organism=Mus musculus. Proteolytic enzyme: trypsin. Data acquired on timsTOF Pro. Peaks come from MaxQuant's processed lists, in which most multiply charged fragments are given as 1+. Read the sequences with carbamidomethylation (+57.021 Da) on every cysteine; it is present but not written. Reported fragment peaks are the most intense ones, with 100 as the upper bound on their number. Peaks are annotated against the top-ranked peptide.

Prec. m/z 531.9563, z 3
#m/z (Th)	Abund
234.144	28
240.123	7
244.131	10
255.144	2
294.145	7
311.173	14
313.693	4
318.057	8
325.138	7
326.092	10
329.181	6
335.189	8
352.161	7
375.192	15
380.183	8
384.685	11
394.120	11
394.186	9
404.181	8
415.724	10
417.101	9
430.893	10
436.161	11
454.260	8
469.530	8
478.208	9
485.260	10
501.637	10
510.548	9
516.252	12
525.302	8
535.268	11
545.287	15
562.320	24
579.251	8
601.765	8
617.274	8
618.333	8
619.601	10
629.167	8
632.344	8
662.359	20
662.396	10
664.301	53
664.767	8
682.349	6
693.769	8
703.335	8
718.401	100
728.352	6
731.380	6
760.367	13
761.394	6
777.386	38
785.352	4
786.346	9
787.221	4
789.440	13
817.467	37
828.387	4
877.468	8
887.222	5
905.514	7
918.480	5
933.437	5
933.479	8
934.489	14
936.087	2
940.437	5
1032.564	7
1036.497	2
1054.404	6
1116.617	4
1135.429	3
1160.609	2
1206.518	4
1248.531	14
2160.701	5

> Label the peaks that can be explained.
234.144 y2 +SK
335.189 y3 +T
562.320 y5 +QV
718.401 y7 +GV
817.467 y8 +V
1116.617 y11 +GEI
244.131 b2 +DK
535.268 b5 +PHG
664.301 b6 +E
777.386 b7 +I
933.479 b9 +VG
1032.564 b10 +V
1160.609 b11 +Q
545.287 y5-NH3
618.333 y12-H2O++
760.367 b7-NH3
311.173 internal QVT-H2O
329.181 internal QVT

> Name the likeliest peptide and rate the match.
DKPHGEIVGVQVTSK 99%

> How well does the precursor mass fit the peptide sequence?
The error is -3.2 ppm relative to the theoretical m/z of 531.9580.

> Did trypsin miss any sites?
Zero.

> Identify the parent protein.
Sterile alpha motif domain-containing protein 9-like (Samd9l, Q69Z37), residues 239 to 253.